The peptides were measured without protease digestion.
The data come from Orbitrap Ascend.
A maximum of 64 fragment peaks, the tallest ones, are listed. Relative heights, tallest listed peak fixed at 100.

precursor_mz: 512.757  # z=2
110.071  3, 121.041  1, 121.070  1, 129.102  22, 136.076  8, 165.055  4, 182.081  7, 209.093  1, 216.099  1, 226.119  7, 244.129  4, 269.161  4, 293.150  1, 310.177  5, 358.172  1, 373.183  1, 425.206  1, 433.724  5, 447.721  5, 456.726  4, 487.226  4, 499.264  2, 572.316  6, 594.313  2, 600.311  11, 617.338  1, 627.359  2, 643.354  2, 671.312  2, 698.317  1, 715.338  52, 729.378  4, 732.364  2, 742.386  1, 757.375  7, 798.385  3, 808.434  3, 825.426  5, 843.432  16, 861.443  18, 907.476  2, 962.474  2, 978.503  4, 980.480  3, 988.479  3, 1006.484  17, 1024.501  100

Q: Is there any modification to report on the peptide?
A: No, none.

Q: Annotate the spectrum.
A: imm Y = 136.076 | y1 = 182.081 | y2-NH3 = 293.150 | y2 = 310.177 | b6++ = 358.172 | b3 = 373.183 | y3 = 425.206 | b4 = 487.226 | internal DRNI = 499.264 | a5 = 572.316 | b5 = 600.311 | b6-NH3 = 698.317 | b6 = 715.338 | y6 = 808.434 | b7-H2O = 825.426 | b7 = 843.432 | p = 1024.501

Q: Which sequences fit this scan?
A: TDRNIDKY
Probability correct: 99%
Close rivals: -

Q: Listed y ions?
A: y1, y2, y3 and y6.